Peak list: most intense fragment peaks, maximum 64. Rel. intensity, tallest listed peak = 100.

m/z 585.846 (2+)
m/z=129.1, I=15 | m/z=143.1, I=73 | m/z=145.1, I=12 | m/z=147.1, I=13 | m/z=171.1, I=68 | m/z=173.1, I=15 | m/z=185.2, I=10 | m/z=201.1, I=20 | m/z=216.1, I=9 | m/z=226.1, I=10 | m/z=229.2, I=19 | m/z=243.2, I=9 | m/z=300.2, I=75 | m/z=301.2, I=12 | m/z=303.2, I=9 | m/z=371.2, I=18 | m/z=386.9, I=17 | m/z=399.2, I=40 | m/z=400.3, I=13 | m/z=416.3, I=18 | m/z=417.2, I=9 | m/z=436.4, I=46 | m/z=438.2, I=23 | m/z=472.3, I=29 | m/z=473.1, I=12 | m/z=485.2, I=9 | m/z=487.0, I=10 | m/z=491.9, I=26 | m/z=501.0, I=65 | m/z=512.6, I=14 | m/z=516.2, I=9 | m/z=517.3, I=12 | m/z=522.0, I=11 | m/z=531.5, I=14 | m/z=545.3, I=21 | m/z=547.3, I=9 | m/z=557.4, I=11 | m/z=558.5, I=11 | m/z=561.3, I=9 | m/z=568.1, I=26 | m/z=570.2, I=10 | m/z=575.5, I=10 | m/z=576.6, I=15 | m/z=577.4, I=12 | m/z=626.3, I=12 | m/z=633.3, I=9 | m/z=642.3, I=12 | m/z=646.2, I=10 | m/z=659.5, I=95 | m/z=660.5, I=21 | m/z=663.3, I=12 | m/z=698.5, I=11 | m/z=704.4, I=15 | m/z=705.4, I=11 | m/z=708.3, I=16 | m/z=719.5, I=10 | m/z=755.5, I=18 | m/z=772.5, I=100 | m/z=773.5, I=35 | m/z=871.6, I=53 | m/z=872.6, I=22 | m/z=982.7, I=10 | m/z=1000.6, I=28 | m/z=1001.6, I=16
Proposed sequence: GLEVINELRK 99%
Modifications: none; Cleavages seen: 9 of 9; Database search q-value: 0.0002; Species: Ruminiclostridium cellulolyticum; Order taken from the database: none
Ions assigned: {"772.5": "y6", "659.5": "y5", "300.2": "b3", "143.1": "a2", "171.1": "b2", "501.0": "y8^2", "871.6": "y7", "436.4": "y7^2", "399.2": "b4", "773.5": "y6 isotope", "1000.6": "y8", "872.6": "y7 isotope", "660.5": "y5 isotope", "545.3": "y4", "371.2": "a4", "755.5": "b7", "416.3": "y3", "386.9": "y6^2", "1001.6": "y8 isotope", "129.1": "y1-H2O", "400.3": "b4 isotope", "147.1": "y1", "626.3": "b6", "557.4": "y9^2", "303.2": "y2"}

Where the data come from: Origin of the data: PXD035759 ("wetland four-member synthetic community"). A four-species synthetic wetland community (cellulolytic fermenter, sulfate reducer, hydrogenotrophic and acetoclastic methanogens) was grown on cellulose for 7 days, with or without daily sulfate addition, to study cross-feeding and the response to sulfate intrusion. Sample details: organism: Ruminiclostridium cellulolyticum + Desulfovibrio vulgaris + Methanospirillum hungatei + Methanosaeta concilii; strain: H10 + Hildenborough + JF-1 + GP6; material: cells (quad-culture cell pellet); medium: modified VM medium with 10 g/L cellulose. Cleavage enzyme: trypsin. Acquisition details: instrument LTQ Orbitrap Elite, fragmentation HCD. Fragments were measured at unit resolution, so match them within 0.5 m/z.